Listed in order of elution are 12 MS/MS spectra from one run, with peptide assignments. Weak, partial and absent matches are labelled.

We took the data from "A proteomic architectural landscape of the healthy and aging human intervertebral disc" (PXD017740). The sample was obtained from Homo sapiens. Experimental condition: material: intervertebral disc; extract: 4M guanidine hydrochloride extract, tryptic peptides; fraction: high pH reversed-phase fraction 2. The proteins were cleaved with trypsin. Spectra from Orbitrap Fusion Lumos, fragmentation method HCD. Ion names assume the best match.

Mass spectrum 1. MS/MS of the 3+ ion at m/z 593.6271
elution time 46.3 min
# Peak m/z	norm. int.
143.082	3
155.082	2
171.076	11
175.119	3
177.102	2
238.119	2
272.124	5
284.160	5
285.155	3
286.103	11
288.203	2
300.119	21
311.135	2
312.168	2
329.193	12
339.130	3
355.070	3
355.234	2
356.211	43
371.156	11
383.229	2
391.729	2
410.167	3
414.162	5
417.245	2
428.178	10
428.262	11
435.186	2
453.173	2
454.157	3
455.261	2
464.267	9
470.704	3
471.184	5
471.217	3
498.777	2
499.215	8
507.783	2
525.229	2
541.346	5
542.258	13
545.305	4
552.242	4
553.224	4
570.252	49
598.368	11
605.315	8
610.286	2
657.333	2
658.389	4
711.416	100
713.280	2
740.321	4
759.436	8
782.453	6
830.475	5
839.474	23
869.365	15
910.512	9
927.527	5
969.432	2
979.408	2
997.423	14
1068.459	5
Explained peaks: none
Proposed sequence: unassigned

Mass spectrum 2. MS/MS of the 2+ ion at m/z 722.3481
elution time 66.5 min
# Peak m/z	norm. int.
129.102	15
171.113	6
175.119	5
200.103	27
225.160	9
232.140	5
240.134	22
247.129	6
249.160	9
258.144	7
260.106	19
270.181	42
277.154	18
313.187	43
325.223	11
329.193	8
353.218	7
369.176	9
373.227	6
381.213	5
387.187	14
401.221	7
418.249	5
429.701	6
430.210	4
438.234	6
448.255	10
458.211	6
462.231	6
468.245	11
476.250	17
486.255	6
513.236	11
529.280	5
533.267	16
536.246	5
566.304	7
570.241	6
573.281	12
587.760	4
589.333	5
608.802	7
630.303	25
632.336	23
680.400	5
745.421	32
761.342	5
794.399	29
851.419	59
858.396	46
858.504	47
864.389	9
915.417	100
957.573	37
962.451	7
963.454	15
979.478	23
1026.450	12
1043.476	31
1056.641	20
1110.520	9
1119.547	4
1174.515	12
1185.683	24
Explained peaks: 175.119 = y(1); 329.193 = y(3); 573.281 = y(5); 630.303 = y(6); 761.342 = y(7); 858.396 = y(8); 429.701 = y(8)²⁺; 915.417 = y(9); 458.211 = y(9)²⁺; 1043.476 = y(10); 1174.515 = y(11); 587.760 = y(11)²⁺; 171.113 = b(2); 270.181 = b(3); 401.221 = b(4); 529.280 = b(5); 566.304 = y(6)-CH4SO; 794.399 = y(8)-CH4SO; 851.419 = y(9)-CH4SO; 979.478 = y(10)-CH4SO; 1026.450 = y(10)-NH3; 1110.520 = y(11)-CH4SO; 373.227 = a(4)
Proposed sequence: LGVMQGPMGPM[Oxidation]GPR
Confidence: 75%
Lower-ranked matches: LGVMQGPMGP[Oxidation]MGPR, 25%

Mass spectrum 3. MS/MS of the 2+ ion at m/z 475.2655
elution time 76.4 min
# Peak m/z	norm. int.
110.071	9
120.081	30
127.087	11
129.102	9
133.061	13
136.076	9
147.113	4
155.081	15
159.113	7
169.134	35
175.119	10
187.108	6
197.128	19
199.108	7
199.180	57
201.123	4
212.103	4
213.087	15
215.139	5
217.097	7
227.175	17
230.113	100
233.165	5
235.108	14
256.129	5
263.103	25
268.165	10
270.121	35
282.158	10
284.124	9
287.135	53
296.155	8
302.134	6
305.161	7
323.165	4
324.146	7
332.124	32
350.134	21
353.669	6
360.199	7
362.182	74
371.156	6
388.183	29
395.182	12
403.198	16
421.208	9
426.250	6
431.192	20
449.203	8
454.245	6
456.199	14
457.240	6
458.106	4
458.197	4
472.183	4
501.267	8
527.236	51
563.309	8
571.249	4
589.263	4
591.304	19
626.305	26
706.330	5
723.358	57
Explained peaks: 133.061 = y(1); 270.121 = y(2); 456.199 = y(3); 527.236 = y(4); 626.305 = y(5); 723.358 = y(6); 362.182 = y(6)²⁺; 227.175 = b(2); 706.330 = y(6)-NH3; 353.669 = y(6)-NH3²⁺; 199.180 = a(2); 268.165 = internal PVA; 395.182 = internal AWH; 454.245 = internal PVAW; 591.304 = internal PVAWH; 110.071 = imm H
Proposed sequence: ILPVAWHN
Confidence: 99%
Lower-ranked matches: none
Share of listed intensity explained: 39%
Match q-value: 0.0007

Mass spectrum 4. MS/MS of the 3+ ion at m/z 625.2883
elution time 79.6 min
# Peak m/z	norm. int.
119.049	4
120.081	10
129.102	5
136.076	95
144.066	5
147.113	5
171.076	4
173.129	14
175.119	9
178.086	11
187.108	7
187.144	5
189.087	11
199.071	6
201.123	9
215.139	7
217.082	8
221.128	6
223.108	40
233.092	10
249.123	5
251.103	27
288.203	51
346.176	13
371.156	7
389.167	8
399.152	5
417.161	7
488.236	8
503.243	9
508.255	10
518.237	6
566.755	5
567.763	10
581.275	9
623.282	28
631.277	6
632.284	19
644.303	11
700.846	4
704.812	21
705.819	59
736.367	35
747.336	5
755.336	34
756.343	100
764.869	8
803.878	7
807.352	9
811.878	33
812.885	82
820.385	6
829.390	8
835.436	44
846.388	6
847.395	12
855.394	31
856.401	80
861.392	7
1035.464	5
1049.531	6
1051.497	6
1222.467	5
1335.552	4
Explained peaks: none
Proposed sequence: no confident match

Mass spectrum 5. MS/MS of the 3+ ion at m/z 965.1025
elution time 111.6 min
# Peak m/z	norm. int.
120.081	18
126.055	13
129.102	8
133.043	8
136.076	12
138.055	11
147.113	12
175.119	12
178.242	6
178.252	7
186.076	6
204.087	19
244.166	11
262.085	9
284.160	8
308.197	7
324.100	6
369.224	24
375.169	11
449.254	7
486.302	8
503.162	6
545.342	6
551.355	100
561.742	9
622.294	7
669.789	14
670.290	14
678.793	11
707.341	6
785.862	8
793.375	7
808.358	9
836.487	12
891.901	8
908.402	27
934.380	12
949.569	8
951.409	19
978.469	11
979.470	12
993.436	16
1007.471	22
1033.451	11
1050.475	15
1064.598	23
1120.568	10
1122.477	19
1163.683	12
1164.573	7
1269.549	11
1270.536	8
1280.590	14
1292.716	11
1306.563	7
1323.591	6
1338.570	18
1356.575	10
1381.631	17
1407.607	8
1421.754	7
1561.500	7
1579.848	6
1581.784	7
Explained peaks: 147.113 = y(1); 449.254 = y(3); 707.341 = y(5); 951.409 = y(7); 1050.475 = y(8); 1323.591 = y(10); 622.294 = b(6); 808.358 = b(8); 993.436 = b(10); 1122.477 = b(11); 561.742 = b(11)²⁺; 1269.549 = b(12); 1356.575 = b(13); 678.793 = b(13)²⁺; 785.862 = b(15)²⁺; 129.102 = y(1)-H2O; 934.380 = y(7)-NH3; 1033.451 = y(8)-NH3; 1306.563 = y(10)-NH3; 1407.607 = y(11)-NH3; 1338.570 = b(13)-H2O; 669.789 = b(13)-H2O²⁺; 375.169 = internal ITC[Carbamidomethyl]; 503.162 = internal DEEE; 120.081 = imm F; 133.043 = imm C(cam); 670.290 = b(13)-H2O²⁺ isotope
Proposed sequence: ADVQAHGEGQEFSITC[Carbamidomethyl]LVDEEEMK[Carbamyl]K
Confidence: 90%
Lower-ranked matches: none
Share of listed intensity explained: 38%
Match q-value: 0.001

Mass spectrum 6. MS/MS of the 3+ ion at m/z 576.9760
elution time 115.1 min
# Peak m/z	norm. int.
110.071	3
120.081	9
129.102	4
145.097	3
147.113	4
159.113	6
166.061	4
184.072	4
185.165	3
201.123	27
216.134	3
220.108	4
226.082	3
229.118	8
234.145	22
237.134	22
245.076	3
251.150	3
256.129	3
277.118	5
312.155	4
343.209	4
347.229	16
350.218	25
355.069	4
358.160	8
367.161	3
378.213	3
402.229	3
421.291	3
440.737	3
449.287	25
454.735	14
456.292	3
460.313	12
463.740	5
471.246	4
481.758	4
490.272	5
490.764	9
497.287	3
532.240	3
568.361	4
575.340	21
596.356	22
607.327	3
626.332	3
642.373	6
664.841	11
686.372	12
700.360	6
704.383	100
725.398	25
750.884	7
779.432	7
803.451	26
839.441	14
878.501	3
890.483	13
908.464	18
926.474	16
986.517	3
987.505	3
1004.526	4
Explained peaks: 147.113 = y(1); 234.145 = y(2); 347.229 = y(3); 460.313 = y(4); 575.340 = y(5); 704.383 = y(6); 803.451 = y(7); 402.229 = y(7)²⁺; 890.483 = y(8); 1004.526 = y(9); 237.134 = b(2); 350.218 = b(3); 449.287 = b(4); 596.356 = b(5); 725.398 = b(6); 839.441 = b(7); 926.474 = b(8); 463.740 = b(8)²⁺; 129.102 = y(1)-H2O; 216.134 = y(2)-H2O; 686.372 = y(6)-H2O; 986.517 = y(9)-H2O; 987.505 = y(9)-NH3; 908.464 = b(8)-H2O; 454.735 = b(8)-H2O²⁺; 421.291 = a(4); 568.361 = a(5); 201.123 = internal LS; 229.118 = internal VE; 245.076 = internal ED; 251.150 = internal HL; 277.118 = internal FE; 358.160 = internal EDI; 471.246 = internal EDIL; 497.287 = internal HLVF; 110.071 = imm H; 120.081 = imm F
Proposed sequence: VHLVFENSVEDILSK
Confidence: 99%
Lower-ranked matches: none
Share of listed intensity explained: 81%
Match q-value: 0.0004

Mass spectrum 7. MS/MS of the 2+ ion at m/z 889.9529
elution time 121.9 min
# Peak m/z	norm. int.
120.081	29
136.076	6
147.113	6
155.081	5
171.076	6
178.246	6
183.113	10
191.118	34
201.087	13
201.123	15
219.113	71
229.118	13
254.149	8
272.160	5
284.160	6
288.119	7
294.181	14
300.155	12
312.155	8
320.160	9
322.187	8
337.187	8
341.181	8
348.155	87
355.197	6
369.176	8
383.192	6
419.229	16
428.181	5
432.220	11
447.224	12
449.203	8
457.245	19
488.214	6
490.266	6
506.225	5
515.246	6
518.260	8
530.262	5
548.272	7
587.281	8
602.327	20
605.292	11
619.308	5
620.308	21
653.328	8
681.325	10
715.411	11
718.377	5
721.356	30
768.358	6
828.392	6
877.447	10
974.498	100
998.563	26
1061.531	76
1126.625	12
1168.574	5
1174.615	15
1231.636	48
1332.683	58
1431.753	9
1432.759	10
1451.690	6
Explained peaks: 147.113 = y(1); 294.181 = y(2); 457.245 = y(3); 620.308 = y(4); 721.356 = y(5); 877.447 = y(7); 974.498 = y(8); 1061.531 = y(9); 1174.615 = y(10); 1231.636 = y(11); 1332.683 = y(12); 1431.753 = y(13); 219.113 = b(2); 348.155 = b(3); 447.224 = b(4); 548.272 = b(5); 605.292 = b(6); 718.377 = b(7); 530.262 = b(5)-H2O; 587.281 = b(6)-H2O; 191.118 = a(2); 320.160 = a(3); 419.229 = a(4); 155.081 = internal PG; 183.113 = internal VT-H2O; 201.087 = internal AE; 201.123 = internal VT; 229.118 = internal EV; 254.149 = internal PGV; 272.160 = internal TGL; 300.155 = internal AEV; 341.181 = internal SPGV; 355.197 = internal GLSP; 428.181 = internal TYY; 518.260 = internal PGVTY; 681.325 = internal PGVTYY; 120.081 = imm F; 136.076 = imm Y; 1432.759 = y(13) isotope
Proposed sequence: FAEVTGLSPGVTYYFK
Confidence: 99%
Lower-ranked matches: none
Share of listed intensity explained: 80%
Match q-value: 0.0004

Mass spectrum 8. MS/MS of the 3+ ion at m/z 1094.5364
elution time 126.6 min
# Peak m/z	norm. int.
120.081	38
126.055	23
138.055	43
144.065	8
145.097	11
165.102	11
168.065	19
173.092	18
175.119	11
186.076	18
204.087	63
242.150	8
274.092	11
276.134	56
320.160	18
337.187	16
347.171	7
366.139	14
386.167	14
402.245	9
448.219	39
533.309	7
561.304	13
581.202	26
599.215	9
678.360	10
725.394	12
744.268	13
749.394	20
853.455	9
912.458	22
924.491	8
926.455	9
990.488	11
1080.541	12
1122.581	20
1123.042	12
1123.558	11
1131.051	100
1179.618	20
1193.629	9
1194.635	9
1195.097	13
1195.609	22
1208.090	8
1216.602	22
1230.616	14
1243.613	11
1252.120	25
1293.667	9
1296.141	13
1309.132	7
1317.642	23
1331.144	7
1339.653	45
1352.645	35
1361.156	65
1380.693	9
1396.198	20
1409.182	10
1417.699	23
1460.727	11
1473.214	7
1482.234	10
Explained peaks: 175.119 = y(1); 402.245 = y(3); 678.360 = y(5); 749.394 = y(6); 912.458 = y(7); 1179.618 = y(10); 1293.667 = y(11); 1380.693 = y(12); 1131.051 = y(20)²⁺; 1216.602 = y(21)²⁺; 1252.120 = y(22)²⁺; 1317.642 = y(23)²⁺; 1361.156 = y(24)²⁺; 1417.699 = y(25)²⁺; 173.092 = b(2); 320.160 = b(3); 448.219 = b(4); 561.304 = b(5); 1208.090 = y(21)-NH3²⁺; 1243.613 = y(22)-NH3²⁺; 1309.132 = y(23)-NH3²⁺; 1352.645 = y(24)-NH3²⁺; 1409.182 = y(25)-NH3²⁺; 1473.214 = y(26)-NH3²⁺; 145.097 = a(2); 533.309 = a(5); 242.150 = internal QI; 276.134 = internal FQ; 347.171 = internal AFQ; 120.081 = imm F
Proposed sequence: TAFQISMAK[Carbamyl]PRPNSAEESNGPIYAFENLR
Confidence: 90%
Lower-ranked matches: none
Share of listed intensity explained: 54%
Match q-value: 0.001

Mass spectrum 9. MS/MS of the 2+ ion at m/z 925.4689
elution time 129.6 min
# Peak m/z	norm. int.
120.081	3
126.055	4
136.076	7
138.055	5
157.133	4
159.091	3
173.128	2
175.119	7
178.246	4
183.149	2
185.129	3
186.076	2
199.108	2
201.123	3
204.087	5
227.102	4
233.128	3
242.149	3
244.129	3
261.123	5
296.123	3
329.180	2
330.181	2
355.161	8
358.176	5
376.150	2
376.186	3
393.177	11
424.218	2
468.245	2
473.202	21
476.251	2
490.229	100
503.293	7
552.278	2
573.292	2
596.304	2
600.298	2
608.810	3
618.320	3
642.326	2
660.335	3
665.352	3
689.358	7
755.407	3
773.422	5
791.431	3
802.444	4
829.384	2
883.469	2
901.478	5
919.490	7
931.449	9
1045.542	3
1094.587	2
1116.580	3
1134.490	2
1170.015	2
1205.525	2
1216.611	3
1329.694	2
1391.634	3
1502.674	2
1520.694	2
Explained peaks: 296.123 = y(2); 393.177 = y(3); 490.229 = y(4); 931.449 = y(9); 329.180 = b(4); 476.251 = b(5); 791.431 = b(8); 919.490 = b(9); 376.150 = y(3)-NH3; 473.202 = y(4)-NH3; 660.335 = b(7)-H2O; 773.422 = b(8)-H2O; 901.478 = b(9)-H2O; 173.128 = internal SI-CO; 201.123 = internal SI; 233.128 = internal PY-CO; 242.149 = internal LQ; 261.123 = internal PY; 358.176 = internal PPY; 120.081 = imm F; 136.076 = imm Y
Proposed sequence: ATGVFTTLQPGSSIPPYN
Confidence: 90%
Lower-ranked matches: none
Share of listed intensity explained: 60%
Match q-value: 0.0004

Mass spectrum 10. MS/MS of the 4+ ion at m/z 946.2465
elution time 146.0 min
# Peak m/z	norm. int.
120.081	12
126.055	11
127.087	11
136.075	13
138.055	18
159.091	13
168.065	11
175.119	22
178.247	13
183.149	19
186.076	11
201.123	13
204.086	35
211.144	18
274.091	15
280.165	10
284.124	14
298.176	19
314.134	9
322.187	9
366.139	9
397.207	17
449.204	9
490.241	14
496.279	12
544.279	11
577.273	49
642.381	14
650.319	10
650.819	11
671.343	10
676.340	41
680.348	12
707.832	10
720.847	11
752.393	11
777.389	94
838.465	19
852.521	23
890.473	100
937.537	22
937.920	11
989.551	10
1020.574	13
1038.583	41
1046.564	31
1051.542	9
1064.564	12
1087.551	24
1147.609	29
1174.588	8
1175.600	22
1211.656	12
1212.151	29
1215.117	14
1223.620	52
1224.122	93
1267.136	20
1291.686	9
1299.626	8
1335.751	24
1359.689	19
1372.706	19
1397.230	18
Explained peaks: 175.119 = y(1); 490.241 = y(3); 577.273 = y(4); 676.340 = y(5); 777.389 = y(6); 890.473 = y(7); 989.551 = y(8); 1046.564 = y(9); 1147.609 = y(10); 1359.689 = y(12); 680.348 = y(12)²⁺; 1175.600 = y(21)²⁺; 1224.122 = y(22)²⁺; 1372.706 = y(25)²⁺; 284.124 = b(3); 397.207 = b(4); 496.279 = b(5); 838.465 = b(8); 937.537 = b(9); 1038.583 = b(10); 1335.751 = b(13); 1212.151 = b(23)²⁺; 1397.230 = b(27)²⁺; 671.343 = y(12)-H2O²⁺; 1215.117 = y(22)-H2O²⁺; 1020.574 = b(10)-H2O; 183.149 = internal PI-CO; 201.123 = internal VT; 211.144 = internal PI; 280.165 = internal VTP-H2O; 298.176 = internal VTP; 314.134 = internal PTN[Deamidated]; 159.091 = imm W
Proposed sequence: DAPIVN[Deamidated]KVVTPLSPPTN[Deamidated]LHLEANPDTGVLTVSWER
Confidence: 45%
Lower-ranked matches: DAPIVN[Deamidated]KVVTPLSPPTNLHLEAN[Deamidated]PDTGVLTVSWER, 40%; DAPIVN[Deamidated]KVVTPLSPPTNLHLEANPDTGVLTVSWER with an M+1 precursor, 15%

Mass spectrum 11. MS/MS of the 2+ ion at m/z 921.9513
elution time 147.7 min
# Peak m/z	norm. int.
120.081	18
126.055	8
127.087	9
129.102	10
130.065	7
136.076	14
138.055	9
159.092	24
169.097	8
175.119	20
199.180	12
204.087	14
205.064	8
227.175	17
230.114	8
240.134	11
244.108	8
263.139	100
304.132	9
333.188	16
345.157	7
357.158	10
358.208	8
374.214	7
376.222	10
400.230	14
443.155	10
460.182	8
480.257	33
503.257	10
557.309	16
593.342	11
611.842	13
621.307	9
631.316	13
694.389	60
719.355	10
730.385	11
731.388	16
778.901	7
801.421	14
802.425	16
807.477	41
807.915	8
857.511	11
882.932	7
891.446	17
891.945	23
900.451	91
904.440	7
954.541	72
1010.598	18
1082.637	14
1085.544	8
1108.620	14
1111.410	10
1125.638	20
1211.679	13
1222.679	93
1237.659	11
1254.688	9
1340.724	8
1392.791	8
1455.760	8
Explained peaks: 175.119 = y(1); 333.188 = y(3); 480.257 = y(4); 593.342 = y(5); 694.389 = y(6); 807.477 = y(7); 954.541 = y(8); 1125.638 = y(9); 1254.688 = y(10); 244.108 = b(2); 345.157 = b(3); 460.182 = b(4); 1108.620 = y(9)-NH3; 1237.659 = y(10)-NH3; 120.081 = imm F; 159.092 = imm W
Proposed sequence: WGTDEEK[Carbamyl]FITIFGTR
Confidence: 90%
Lower-ranked matches: none
Share of listed intensity explained: 32%
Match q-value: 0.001

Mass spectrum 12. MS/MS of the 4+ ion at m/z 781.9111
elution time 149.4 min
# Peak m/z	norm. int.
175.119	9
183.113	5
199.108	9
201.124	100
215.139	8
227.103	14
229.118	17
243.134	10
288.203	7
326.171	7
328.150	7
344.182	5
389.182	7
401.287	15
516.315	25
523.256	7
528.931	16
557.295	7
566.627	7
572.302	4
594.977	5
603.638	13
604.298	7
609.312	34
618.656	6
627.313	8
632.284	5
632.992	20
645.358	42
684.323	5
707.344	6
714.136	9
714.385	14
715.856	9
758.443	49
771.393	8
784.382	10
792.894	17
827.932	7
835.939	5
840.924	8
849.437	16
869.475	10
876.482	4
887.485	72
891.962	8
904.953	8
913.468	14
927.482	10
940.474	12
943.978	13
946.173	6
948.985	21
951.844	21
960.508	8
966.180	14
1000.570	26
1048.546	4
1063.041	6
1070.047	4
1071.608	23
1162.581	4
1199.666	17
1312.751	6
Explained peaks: 175.119 = y(1); 288.203 = y(2); 401.287 = y(3); 516.315 = y(4); 645.358 = y(5); 758.443 = y(6); 887.485 = y(7); 1000.570 = y(8); 1071.608 = y(9); 1199.666 = y(10); 1312.751 = y(11); 966.180 = y(24)³⁺; 229.118 = b(2); 326.171 = b(3); 1162.581 = b(10); 1063.041 = b(18)²⁺; 869.475 = y(7)-H2O; 201.124 = a(2); 199.108 = internal PE-CO; 215.139 = internal TL; 227.103 = internal PE; 243.134 = internal EL; 328.150 = internal PET; 344.182 = internal ETL; 684.323 = internal PETLNE
Proposed sequence: DLPETLNELHLDHNK[Carbamyl]IQAIELEDLLR
Confidence: 80%
Lower-ranked matches: none